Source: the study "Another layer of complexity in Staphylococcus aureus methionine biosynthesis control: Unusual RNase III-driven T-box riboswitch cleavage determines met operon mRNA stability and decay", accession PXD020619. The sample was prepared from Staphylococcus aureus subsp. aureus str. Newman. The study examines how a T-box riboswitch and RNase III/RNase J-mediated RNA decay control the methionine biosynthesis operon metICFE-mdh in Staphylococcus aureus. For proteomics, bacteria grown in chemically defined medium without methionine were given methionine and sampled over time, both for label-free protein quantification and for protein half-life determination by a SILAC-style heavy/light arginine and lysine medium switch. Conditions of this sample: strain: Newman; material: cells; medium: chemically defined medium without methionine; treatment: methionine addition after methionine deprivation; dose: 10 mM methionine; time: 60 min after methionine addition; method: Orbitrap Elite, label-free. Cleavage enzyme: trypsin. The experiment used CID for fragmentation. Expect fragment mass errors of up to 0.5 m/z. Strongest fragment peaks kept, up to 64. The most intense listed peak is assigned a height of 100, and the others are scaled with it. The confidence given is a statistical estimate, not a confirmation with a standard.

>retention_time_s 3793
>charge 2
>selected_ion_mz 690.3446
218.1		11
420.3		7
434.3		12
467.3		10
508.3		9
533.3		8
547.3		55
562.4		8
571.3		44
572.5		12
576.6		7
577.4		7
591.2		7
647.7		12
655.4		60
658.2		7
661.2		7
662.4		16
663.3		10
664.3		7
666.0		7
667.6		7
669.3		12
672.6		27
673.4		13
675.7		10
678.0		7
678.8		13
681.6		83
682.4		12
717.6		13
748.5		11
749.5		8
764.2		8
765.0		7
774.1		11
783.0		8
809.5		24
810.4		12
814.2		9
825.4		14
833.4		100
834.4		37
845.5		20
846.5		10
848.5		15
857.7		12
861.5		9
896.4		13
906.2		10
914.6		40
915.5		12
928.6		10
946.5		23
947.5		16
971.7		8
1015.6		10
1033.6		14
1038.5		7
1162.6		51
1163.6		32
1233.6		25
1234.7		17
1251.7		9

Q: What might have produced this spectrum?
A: RGEIDFDISEAK, 99%

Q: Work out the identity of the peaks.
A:
833.4	b_7
681.6	precursor-18^2
547.3	y_5
1162.6	b_10
571.3	b_5
834.4	b_7 13C
1163.6	b_10 13C
1233.6	b_11
809.5	y_7
946.5	b_8
1234.7	b_11 13C
947.5	b_8 13C
662.4	y_6
1033.6	b_9
572.5	b_5 13C
434.3	y_4
810.4	y_7 13C
218.1	y_2